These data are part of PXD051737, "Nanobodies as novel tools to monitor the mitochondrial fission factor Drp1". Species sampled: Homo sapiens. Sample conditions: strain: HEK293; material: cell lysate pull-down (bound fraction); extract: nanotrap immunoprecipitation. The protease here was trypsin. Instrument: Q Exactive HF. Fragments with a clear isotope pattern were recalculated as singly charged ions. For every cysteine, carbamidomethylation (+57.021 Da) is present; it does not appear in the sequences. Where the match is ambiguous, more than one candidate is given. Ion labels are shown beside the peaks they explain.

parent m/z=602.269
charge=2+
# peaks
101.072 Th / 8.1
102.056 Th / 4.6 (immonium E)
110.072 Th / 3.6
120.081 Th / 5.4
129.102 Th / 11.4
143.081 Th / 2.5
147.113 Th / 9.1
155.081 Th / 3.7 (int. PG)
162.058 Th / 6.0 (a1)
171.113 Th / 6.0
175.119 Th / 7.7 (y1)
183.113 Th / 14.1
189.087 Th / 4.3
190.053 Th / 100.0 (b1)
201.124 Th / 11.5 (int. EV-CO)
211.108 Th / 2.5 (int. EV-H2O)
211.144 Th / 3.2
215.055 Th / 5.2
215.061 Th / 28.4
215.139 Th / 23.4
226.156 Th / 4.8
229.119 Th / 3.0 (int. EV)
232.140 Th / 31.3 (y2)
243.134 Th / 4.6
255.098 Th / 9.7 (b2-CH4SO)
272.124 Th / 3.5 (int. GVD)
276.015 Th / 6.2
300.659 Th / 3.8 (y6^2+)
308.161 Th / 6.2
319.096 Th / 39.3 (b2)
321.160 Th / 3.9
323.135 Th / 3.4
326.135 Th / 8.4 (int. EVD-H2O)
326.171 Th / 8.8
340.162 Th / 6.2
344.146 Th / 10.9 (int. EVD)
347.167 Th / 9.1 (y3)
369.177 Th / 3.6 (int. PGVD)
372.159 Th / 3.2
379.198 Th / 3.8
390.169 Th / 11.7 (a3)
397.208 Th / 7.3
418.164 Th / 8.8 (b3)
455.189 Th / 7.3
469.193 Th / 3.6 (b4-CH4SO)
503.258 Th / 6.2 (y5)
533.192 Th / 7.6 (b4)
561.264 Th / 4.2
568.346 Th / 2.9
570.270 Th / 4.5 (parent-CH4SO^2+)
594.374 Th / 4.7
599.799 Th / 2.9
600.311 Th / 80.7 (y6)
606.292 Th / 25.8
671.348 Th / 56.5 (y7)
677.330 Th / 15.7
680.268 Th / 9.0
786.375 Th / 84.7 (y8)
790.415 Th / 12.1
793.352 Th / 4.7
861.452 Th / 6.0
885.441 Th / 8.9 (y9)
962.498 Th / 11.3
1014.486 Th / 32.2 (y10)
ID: [Acetyl]-M[Oxidation]EVDAPGVDGR
Chance of being right: 99%
Formula: C48H78N14O20S; Intensity explained: 66%; Cleavages seen: 9 of 10; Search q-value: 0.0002; Precursor neutral mass: 1202.523 Da